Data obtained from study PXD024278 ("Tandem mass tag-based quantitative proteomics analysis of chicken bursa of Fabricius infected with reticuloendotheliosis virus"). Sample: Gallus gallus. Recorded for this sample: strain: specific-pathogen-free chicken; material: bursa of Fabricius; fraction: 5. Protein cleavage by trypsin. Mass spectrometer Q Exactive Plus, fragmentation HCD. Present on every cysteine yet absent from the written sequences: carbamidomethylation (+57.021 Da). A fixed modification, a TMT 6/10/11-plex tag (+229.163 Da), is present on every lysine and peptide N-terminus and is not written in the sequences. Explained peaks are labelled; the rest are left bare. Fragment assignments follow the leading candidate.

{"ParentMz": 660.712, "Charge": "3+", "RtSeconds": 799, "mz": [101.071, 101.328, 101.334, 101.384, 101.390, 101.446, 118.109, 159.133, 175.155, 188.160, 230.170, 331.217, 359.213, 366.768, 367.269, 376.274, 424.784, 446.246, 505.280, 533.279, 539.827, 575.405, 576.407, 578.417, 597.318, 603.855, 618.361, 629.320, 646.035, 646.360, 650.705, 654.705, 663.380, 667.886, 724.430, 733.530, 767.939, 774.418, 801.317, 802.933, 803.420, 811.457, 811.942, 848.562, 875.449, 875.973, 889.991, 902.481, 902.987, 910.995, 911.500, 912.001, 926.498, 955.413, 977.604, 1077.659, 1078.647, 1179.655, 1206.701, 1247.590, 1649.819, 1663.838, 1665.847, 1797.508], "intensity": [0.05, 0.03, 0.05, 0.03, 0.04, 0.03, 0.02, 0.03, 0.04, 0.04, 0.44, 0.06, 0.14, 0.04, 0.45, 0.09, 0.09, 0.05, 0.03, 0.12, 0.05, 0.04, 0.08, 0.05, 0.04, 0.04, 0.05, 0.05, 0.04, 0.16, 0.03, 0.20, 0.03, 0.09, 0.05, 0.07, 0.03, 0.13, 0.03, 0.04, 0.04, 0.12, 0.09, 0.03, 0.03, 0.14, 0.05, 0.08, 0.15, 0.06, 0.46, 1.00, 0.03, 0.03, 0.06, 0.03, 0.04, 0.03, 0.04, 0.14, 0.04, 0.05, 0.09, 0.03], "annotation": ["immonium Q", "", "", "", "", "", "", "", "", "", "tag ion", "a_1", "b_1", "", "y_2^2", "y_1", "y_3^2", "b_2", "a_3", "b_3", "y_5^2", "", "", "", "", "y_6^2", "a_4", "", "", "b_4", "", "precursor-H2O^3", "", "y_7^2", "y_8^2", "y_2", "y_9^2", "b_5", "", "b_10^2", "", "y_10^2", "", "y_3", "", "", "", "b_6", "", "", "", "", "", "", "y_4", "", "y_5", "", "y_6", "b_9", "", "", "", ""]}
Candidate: ESSLQQTEDKK
Reliability: 0.99
PTMs: only the fixed ones
Theoretical neutral mass: 1979.1144 Da
Explained intensity: 49%
Cleavages seen: 10 of 10
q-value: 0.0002
Protein: Serine/threonine-protein phosphatase 4 regulatory subunit 2 (PPP4R2, Q5ZMU6)
Protein positions: 201-211
Protein's organism: Gallus gallus